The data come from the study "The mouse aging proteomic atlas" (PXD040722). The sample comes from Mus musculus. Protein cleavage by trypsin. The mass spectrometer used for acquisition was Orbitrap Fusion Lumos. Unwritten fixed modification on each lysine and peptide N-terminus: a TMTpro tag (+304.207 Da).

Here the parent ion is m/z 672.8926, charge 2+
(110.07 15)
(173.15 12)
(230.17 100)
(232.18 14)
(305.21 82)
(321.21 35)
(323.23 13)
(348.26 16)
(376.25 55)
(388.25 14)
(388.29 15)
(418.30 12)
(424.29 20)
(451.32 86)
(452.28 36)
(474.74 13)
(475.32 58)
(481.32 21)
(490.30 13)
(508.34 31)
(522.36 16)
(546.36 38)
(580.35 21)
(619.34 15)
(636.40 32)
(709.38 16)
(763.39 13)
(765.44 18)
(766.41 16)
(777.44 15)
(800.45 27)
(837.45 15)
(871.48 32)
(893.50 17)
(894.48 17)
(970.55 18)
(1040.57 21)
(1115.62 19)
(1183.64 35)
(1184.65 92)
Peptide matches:
  FQEGAGK (99%)
Modifications: only the fixed ones
Formula: C48[13C]14H99N11[15N]4O17
Calculated monoisotopic mass: 1343.7694 Da
Precursor error: +0.9 ppm
Bonds covered: 6 of 6
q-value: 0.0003
Source protein: Peroxisomal carnitine O-octanoyltransferase (Crot, Q9DC50)
Residues: 58-64
Measured neutral mass: 1343.771 Da
Residues whose order the peaks leave open: none
Annotation: y1+ at 451.32; y2+ at 508.34; y4+ at 636.40; y5+ at 765.44; y6+ at 893.50; b1+ at 452.28; b2+ at 580.35; b3+ at 709.38; b4+ at 766.41; b5+ at 837.45; b6+ at 894.48; a1+ at 424.29; tag ion at 305.21